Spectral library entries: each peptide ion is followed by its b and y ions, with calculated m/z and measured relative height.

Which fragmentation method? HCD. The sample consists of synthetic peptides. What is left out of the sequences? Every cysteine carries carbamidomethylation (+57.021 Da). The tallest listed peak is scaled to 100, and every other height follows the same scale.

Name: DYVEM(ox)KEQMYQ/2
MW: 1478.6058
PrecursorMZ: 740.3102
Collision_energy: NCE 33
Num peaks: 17
147.076 100 y1
279.098 67 b2
310.140 52 y2
378.166 12 b3
441.180 3 y3
456.194 2 b7^2+
507.209 8 b4
520.224 2 b8^2+
569.239 2 y4
654.244 3 b5
782.339 3 b6
826.376 6 y6
911.382 6 b7
973.412 5 y7
1039.440 10 b8
1102.454 5 y8
1170.481 4 b9

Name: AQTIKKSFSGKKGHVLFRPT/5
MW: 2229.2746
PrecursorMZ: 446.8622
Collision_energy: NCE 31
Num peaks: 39
120.066 11 y1
200.103 25 b2
217.118 12 y2
301.151 6 b3
317.190 7 y5^2+
335.716 2 b6^2+
366.724 4 y6^2+
373.219 10 y3
413.916 2 y11^3+
414.235 6 b4
435.253 7 y7^2+
442.926 7 y12^3+
452.766 2 b8^2+
463.764 8 y8^2+
491.949 7 y13^3+
500.288 13 b14^3+
520.288 100 y4
520.960 18 y14^3+
527.811 21 y9^2+
533.311 8 b15^3+
542.330 5 b5
563.658 22 y15^3+
591.859 5 y10^2+
606.356 39 y16^3+
620.370 17 y11^2+
633.372 87 y5
644.051 5 y17^3+
663.886 26 y12^2+
670.425 2 b6
677.734 3 y18^3+
681.399 2 b13^2+
704.413 3 b19^3+
732.440 18 y6
737.420 8 y13^2+
780.936 16 y14^2+
844.983 6 y15^2+
869.499 2 y7
926.521 6 y8
1054.616 1 y9

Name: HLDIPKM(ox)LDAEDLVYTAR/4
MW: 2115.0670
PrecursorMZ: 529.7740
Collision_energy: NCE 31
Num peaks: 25
175.119 9 y1
246.156 6 y2
251.150 16 b2
255.637 6 y4^2+
305.171 2 y5^2+
347.204 22 y3
360.523 1 b9^3+
366.177 10 b3
479.261 27 b4
482.768 3 b8^2+
510.267 100 y4
540.281 9 b9^2+
575.800 6 b10^2+
576.314 5 b5
609.336 27 y5
633.322 1 y11^2+
640.321 8 b11^2+
697.835 50 b12^2+
704.409 2 b6
722.420 4 y6
754.377 8 b13^2+
837.446 3 y7
851.444 1 b7
1079.555 1 b9
1394.662 1 b12

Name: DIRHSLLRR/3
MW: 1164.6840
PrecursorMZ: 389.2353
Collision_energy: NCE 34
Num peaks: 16
166.114 1 y2^2+
175.119 100 y1
222.656 2 y3^2+
229.118 2 b2
261.643 11 b4^2+
305.159 9 b5^2+
322.714 13 y5^2+
331.220 4 y2
361.701 3 b6^2+
385.219 9 b3
391.243 39 y6^2+
444.304 4 y3
496.293 10 b8^2+
609.310 6 b5
644.420 2 y5
722.394 3 b6

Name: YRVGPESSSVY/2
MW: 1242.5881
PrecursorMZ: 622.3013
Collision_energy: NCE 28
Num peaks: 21
182.081 79 y1
281.150 27 y2
320.172 10 b2
351.682 6 b6^2+
368.182 2 y3
395.198 26 b7^2+
419.240 4 b3
438.714 5 b8^2+
455.214 13 y4
476.262 6 b4
482.230 15 b9^2+
531.764 10 b10^2+
702.357 27 b6
768.341 2 y7
789.389 18 b7
825.362 1 y8
876.421 21 b8
924.431 3 y9
963.453 100 b9
1062.521 81 b10
1080.532 2 y10

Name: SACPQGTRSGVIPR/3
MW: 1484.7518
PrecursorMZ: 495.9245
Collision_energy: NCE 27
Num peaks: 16
159.076 5 b2
175.119 1 y1
272.172 1 y2
319.107 6 b3
385.256 1 y3
392.743 1 y7^2+
471.778 6 y9^2+
484.324 1 y4
535.807 4 y10^2+
541.346 1 y5
544.218 1 b5
584.333 100 y11^2+
628.378 1 y6
656.327 1 b13^2+
664.349 31 y12^2+
699.867 1 y13^2+

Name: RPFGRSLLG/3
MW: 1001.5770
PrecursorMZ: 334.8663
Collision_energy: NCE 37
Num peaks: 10
189.123 4 y2
254.161 12 b2
307.680 100 b5^2+
351.196 46 b6^2+
401.230 4 b3
407.738 5 b7^2+
458.251 12 b4
614.352 4 b5
701.384 3 b6
814.468 1 b7

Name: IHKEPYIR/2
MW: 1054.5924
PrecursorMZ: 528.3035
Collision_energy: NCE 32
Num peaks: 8
175.119 15 y1
251.150 52 b2
403.232 5 y6^2+
471.761 83 y7^2+
508.288 8 b4
548.319 39 y4
677.362 30 y5
805.457 100 y6

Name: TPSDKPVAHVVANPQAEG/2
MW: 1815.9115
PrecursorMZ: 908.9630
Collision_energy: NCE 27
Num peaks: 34
199.108 8 b2
276.119 3 y3
286.140 2 b3
401.167 14 b4
404.178 4 y4
467.243 6 b9^2+
501.230 100 y5
516.777 11 b10^2+
529.262 16 b5
566.311 8 b11^2+
601.830 11 b12^2+
615.273 13 y6
658.852 45 b13^2+
686.310 5 y7
707.378 20 b14^2+
708.883 3 y14^2+
725.383 8 b7
771.407 50 b15^2+
785.379 6 y8
796.420 8 b8
806.926 55 b16^2+
809.913 3 y16^2+
858.439 5 y17^2+
871.447 46 b17^2+
884.447 3 y9
933.479 12 b9
1021.506 6 y10
1032.547 21 b10
1092.543 4 y11
1131.616 26 b11
1202.653 24 b12
1288.664 15 y13
1316.696 77 b13
1416.759 3 y14

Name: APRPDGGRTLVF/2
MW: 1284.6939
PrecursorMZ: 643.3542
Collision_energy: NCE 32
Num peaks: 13
166.086 41 y1
265.155 10 y2
325.198 41 b3
404.215 22 b8^2+
454.738 9 b9^2+
481.259 11 y9^2+
511.281 16 b10^2+
537.278 77 b5
559.309 19 y10^2+
560.815 46 b11^2+
607.836 14 y11^2+
749.430 83 y7
961.510 100 y9

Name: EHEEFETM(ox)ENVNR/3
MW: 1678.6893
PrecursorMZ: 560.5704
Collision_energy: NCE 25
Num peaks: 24
175.119 14 y1
267.109 12 b2
289.162 32 y2
316.162 2 y5^2+
388.230 34 y3
389.679 34 y6^2+
396.151 8 b3
401.156 7 b6^2+
440.203 40 y7^2+
451.680 8 b7^2+
502.273 60 y4
504.724 2 y8^2+
525.194 22 b4
525.198 22 b8^2+
589.719 3 b9^2+
631.316 100 y5
646.740 5 b10^2+
672.262 26 b5
696.275 3 b11^2+
778.351 33 y6
801.305 49 b6
879.399 17 y7
902.353 16 b7
1049.388 4 b8

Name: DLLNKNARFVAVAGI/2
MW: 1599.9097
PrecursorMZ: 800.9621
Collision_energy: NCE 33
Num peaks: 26
132.102 24 y1
189.123 37 y2
229.118 68 b2
260.160 29 y3
342.202 20 b3
359.229 8 y4
456.245 9 b4
463.264 8 b8^2+
536.799 19 b9^2+
586.333 30 b10^2+
621.851 100 b11^2+
630.365 7 y12^2+
671.385 59 b12^2+
686.907 9 y13^2+
706.904 17 b13^2+
735.415 13 b14^2+
743.449 9 y14^2+
903.541 20 y9
925.521 10 b8
1017.584 54 y10
1072.590 13 b9
1145.679 31 y11
1171.658 17 b10
1242.695 41 b11
1259.722 42 y12
1341.764 25 b12